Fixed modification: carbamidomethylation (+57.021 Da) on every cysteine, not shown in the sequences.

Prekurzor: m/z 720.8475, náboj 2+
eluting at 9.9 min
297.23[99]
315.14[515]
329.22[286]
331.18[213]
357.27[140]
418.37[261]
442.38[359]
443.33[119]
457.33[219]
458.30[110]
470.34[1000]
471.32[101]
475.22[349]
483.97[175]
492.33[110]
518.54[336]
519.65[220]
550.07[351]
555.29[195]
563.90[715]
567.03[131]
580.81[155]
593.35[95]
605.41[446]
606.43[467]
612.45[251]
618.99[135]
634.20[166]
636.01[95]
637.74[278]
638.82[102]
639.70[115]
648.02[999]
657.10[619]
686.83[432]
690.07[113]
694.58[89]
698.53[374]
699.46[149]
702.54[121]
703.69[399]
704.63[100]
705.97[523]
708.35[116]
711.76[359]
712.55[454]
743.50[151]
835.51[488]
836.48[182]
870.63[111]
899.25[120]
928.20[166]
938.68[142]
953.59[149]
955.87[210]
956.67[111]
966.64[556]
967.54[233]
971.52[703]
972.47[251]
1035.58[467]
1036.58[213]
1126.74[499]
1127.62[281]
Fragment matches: y3 +PAK 315.14 | y4 +C 475.22 | y5 +M 606.43 | y6 +H 743.50 | y8 +PM 971.52 | b3 +REA 357.27 | b4 +I 470.34 | b6 +PM 698.53 | b7 +H 835.51 | b8 +M 966.64 | b9 +C 1126.74 | b9 2+ 563.90 | b11 2+ +PA 648.02 | y3-H2O 297.23 | y4-H2O 457.33 | a3 329.22 | prec-H2O 2+ 711.76 | b4 M+1 471.32 | b6 M+1 699.46 | b7 M+1 836.48 | b8 M+1 967.54 | y8 M+1 972.47 | b9 M+1 1127.62
Best candidate: REAIPMHMCPAK (prob. 0.99)
Chemical formula: C60H101N19O16S3
Calculated monoisotopic mass: 1439.6836 Da
Share of listed intensity explained: 50%
Bond coverage: 7 of 11
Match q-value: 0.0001
Protein match: Large ribosomal subunit protein uL15/eL18 domain-containing protein (Tb05.6E7.1030, Q57U68)
Species: Trypanosoma brucei

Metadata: Origin (species): Trypanosoma brucei brucei TREU927. Recorded for this sample: strain: TREU927; material: affinity-purified mitoribosomal small subunit assembly intermediate. The digest was prepared with trypsin. Recorded on LTQ Orbitrap Elite. Fragment masses are of low resolution, good to about 0.5 m/z.